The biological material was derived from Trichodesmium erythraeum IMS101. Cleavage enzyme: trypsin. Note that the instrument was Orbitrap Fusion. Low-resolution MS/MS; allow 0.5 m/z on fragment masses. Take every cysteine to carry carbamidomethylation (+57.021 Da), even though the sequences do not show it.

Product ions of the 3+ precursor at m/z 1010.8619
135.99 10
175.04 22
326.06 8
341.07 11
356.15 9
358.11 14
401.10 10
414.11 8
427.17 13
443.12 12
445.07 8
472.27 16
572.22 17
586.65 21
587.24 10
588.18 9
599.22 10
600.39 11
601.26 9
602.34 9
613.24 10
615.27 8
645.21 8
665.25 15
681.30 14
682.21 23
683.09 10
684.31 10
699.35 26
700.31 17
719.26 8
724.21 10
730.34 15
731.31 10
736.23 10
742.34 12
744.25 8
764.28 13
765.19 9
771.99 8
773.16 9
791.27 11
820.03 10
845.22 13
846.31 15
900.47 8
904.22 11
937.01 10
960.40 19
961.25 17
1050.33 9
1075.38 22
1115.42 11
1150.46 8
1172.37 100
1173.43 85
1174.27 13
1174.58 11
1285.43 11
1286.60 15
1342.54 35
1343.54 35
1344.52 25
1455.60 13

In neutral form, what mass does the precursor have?
3029.564 Da, i.e. (m/z − 1.00728) × 3.

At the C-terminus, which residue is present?
R = arginine.

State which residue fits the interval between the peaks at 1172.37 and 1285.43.
A gap of 113.06 fits leucine or isoleucine (L/I), residue mass 113.08.

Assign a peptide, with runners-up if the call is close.
TIVQTGVPM[Oxidation]ISYGVIIGLPDDDEEALLR
Match confidence: almost certain

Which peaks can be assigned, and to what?
135.99  imm Y
175.04  y1+
401.10  y3+
472.27  y4+
572.22  a6+ or b11++
586.65  y10++
600.39  b6+
601.26  y5+
681.30  b7-H2O+
699.35  b7+
730.34  y6+
845.22  y7+ or b16++
960.40  y8+
1075.38  y9+
1172.37  y10+
1173.43  y10+ 13C
1285.43  y11+
1342.54  y12+
1343.54  y12+ 13C
1455.60  y13+

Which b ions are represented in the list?
b6 and b7.

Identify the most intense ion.
The annotation at m/z 1172.37 is y10+, which stands for the last 10 residues (PDDDEEALLR), charge 1+.

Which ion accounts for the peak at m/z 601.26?
The ion y5+ gives the peak at m/z 601.26; it corresponds to the last 5 residues (EALLR), charge 1+.